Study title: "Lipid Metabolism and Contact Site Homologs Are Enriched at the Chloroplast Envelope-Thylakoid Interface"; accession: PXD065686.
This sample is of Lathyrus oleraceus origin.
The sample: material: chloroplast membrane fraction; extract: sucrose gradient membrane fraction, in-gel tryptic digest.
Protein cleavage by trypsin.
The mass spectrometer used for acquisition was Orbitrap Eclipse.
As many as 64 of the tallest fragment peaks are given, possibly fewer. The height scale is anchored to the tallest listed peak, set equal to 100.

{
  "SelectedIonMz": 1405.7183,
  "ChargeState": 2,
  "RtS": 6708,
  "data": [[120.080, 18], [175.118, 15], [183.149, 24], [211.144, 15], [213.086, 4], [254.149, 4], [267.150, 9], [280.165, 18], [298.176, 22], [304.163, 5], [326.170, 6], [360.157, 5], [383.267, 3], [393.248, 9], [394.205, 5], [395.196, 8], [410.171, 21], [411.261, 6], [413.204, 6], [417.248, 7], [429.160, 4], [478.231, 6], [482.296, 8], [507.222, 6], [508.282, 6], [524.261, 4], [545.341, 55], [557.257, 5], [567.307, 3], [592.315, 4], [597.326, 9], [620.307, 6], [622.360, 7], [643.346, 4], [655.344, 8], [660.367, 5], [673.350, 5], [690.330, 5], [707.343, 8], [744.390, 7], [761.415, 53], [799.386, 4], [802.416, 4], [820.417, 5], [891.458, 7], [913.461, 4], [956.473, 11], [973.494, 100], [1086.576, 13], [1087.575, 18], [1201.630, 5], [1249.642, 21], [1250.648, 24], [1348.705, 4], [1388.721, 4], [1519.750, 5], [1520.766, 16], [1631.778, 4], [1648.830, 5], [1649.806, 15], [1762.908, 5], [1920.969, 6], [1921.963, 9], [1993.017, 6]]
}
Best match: FFDPLSLAGTIENGVYIPDTDKLER
Assignment confidence: secure
Modifications: none
Precursor error: +1.6 ppm
Explained intensity: 75%
Bond coverage: 17 of 24
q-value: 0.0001
Neutral mass: 2809.422 Da
Order not fixed by the main ion series: F1-D3, G9-I11, E12-G14, P18-D19
Fragment assignments:
ion	m/z
y1 +R	175.118
y2 +E	304.163
y3 +L	417.248
y4 +K	545.341
y5 +D	660.367
y6 +T	761.415
y8 +PD	973.494
y9 +I	1086.576
y10 +Y	1249.642
y11 +V	1348.705
y14 +ENG	1648.830
b3 +FFD	410.171
b4 +P	507.222
b5 +L	620.307
b6 +S	707.343
b7 +L	820.417
b8 +A	891.458
y5-NH3	643.346
y6-NH3	744.390
y8-NH3	956.473
y14-NH3	1631.778
b7-H2O	802.416
a2	267.150
a5	592.315
int PL-CO	183.149
int PL	211.144
int DP	213.086
int PLS-H2O	280.165
int PLS	298.176
int DPL	326.170
int FDP	360.157
int PLSL	411.261
int DPLS	413.204
int PDTD	429.160
int PLSLA	482.296
int PDTDK	557.257
F immonium	120.080
y10+i	1250.648